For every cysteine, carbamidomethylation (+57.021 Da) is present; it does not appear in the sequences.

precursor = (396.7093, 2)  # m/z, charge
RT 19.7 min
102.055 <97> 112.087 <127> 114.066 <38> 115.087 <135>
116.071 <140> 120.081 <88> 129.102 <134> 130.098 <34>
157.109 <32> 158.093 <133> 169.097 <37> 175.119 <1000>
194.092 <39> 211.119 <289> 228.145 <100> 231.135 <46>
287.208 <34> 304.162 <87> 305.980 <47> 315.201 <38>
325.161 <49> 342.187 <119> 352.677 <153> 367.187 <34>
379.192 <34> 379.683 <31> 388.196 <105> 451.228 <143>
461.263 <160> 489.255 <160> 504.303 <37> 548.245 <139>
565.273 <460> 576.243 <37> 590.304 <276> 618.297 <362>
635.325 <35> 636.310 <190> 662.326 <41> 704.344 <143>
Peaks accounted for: 175.119 = y1; 304.162 = y2; 451.228 = y3; 636.310 = y6; 342.187 = b4; 489.255 = b5; 618.297 = b6; 157.109 = y1-H2O; 158.093 = y1-NH3; 325.161 = b4-NH3; 461.263 = a5; 590.304 = a6; 388.196 = precursor-NH3^2; 102.055 = imm E; 112.087 = imm R-NH3; 120.081 = imm F
Rank 1: RGAGFER, very likely, 85%; RAGGFER, long shot, 5%
PTMs: none
Monoisotopic mass: 791.4038 Da
Intensity explained: 58%
Bond coverage: 4 of 6
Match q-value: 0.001
Observed mass: 791.404 Da
Peptide ends: one end was not made by the enzyme

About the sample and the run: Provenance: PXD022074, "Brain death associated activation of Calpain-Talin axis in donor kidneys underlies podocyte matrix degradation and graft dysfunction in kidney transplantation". Origin (species): Homo sapiens. Conditions of this sample: run type: fraction series; material: kidney cortex biopsy, pooled; fraction: gel slice 22. The digestion used trypsin. The mass spectrometer was Q Exactive HF.